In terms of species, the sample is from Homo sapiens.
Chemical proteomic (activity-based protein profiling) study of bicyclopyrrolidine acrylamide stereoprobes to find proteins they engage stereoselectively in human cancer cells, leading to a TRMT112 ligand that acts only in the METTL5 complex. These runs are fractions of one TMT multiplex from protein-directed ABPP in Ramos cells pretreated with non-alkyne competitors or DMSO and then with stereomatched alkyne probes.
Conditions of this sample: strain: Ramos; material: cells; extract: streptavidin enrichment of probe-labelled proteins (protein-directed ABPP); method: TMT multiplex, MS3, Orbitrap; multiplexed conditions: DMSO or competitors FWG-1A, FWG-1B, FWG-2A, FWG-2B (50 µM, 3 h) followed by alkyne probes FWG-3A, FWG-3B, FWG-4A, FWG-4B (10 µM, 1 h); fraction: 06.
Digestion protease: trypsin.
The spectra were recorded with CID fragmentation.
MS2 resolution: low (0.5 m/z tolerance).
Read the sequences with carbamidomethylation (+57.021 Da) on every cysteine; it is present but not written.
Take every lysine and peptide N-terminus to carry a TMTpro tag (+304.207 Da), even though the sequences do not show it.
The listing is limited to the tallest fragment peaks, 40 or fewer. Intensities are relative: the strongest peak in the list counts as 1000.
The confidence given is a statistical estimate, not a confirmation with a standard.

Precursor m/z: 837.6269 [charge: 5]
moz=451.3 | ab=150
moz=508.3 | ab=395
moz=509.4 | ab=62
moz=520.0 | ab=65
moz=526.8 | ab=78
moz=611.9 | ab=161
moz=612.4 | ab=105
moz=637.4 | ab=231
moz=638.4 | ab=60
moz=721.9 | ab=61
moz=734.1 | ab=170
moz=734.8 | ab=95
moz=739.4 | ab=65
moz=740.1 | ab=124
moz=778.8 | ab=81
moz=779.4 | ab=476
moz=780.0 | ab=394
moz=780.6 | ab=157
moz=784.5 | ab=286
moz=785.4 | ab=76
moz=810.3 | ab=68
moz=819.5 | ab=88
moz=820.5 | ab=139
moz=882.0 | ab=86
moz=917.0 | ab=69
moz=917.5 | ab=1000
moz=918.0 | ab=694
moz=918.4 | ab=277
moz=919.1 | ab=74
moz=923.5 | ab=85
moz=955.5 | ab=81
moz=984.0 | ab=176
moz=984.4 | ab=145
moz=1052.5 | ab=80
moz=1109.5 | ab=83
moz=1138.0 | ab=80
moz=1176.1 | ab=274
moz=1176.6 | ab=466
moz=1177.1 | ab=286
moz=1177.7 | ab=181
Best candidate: KSDLFQDDLYPDTAGPEAALEAEEWFEGK
Conf.: 0.90
PTMs: only the fixed ones | Monoisotopic mass: 4183.1095 Da | Precursor mass error: -2.7 ppm | Share of listed intensity explained: 50% | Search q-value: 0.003 | From protein: Coronin-1C (CORO1C, Q9ULV4) | Residues: 353-381 | Organism: Homo sapiens | Neutral mass: 4183.098 Da
Peak identities:
451.3 y1
508.3 y2
509.4 y2 iso1
526.8 b4++
637.4 y3
638.4 y3 iso1
721.9 b7++
779.4 b8++
784.5 y4
785.4 y4 iso1
917.5 b10++
955.5 y14++
984.0 y15++
1052.5 b4
1109.5 b14++
1138.0 b15++
1176.6 y19++